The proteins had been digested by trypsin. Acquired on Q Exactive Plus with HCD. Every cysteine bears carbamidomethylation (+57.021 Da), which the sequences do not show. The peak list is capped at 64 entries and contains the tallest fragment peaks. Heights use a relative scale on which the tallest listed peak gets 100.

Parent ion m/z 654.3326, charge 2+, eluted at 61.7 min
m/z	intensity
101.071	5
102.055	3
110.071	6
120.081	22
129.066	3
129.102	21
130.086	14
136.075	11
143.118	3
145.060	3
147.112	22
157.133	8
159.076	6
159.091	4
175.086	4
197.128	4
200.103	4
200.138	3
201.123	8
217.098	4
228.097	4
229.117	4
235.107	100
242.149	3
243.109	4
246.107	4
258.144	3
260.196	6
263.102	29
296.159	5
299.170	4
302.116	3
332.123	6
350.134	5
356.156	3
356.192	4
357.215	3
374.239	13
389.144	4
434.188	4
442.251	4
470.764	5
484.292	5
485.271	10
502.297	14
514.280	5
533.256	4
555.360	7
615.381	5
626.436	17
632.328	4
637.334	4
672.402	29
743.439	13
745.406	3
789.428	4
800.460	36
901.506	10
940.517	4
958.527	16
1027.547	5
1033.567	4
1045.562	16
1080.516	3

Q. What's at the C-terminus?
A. Lysine, K.

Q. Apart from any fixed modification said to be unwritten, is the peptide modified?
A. No modification to report.

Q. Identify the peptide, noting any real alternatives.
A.
1. DFSGTGAGIQNIK (99%)

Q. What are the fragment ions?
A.
101.071 Imm-Q
120.081 Imm-F
129.066 GA internal
129.102 y1-H2O
130.086 y1-NH3
145.060 SG internal
147.112 y1
159.076 GT internal
228.097 SGT-H2O internal
235.107 a2
242.149 IQ internal
243.109 QN internal
246.107 SGT internal
260.196 y2
263.102 b2
299.170 GIQ internal
332.123 b3-H2O
350.134 b3
356.192 IQN internal
357.215 y3-NH3
374.239 y3
389.144 b4-H2O
442.251 y9-H2O 2+
470.764 y10-H2O 2+
485.271 y4-NH3
502.297 y4
514.280 y11-H2O 2+
615.381 y5
672.402 y6
743.439 y7
800.460 y8
901.506 y9
940.517 y10-H2O
958.527 y10
1027.547 y11-H2O
1045.562 y11

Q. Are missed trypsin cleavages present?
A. Zero.

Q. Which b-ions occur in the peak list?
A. b2 and b3.

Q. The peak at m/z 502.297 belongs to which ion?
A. The ion at m/z 502.297 is y4, corresponding to the last 4 residues (QNIK), charge 1+.